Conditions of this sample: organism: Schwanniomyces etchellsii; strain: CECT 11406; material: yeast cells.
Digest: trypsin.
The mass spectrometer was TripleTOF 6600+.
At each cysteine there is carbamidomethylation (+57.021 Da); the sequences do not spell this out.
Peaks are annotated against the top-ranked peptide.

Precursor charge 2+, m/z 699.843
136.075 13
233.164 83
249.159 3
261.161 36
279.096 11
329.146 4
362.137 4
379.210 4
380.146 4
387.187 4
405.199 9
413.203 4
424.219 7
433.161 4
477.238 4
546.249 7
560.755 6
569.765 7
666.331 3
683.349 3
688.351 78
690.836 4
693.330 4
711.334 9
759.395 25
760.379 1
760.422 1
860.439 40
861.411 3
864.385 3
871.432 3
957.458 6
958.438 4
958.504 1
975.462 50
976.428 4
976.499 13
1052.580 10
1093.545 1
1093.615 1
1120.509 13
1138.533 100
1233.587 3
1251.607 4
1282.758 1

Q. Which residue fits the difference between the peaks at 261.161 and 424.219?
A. A difference of 163.058 is observed; it matches tyrosine (Y), residue mass 163.063.

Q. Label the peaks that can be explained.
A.
y3	405.20
y6	688.35
y7	759.40
y8	860.44
y9	975.46
y10	1138.53
y10²⁺	569.77
y11	1251.61
b2	261.16
b3	424.22
b6	711.33
y3-H2O	387.19
y9-H2O	957.46
y9-NH3	958.44
y10-H2O	1120.51
y10-H2O²⁺	560.76
y11-H2O	1233.59
b6-H2O	693.33
a2	233.16
prec-H2O²⁺	690.84
int YD	279.10
int YDT-H2O	362.14
int YDT	380.15
int PSVE	413.20
Y immonium	136.08

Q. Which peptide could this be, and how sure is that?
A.
* FLYDTAPSVEEK (prob. 99%)

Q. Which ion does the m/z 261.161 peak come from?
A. The signal at m/z 261.161 corresponds to b2, namely the first 2 residues (FL), charge 1+.

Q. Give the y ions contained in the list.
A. y3, y6, y7, y8, y9, y10 and y11.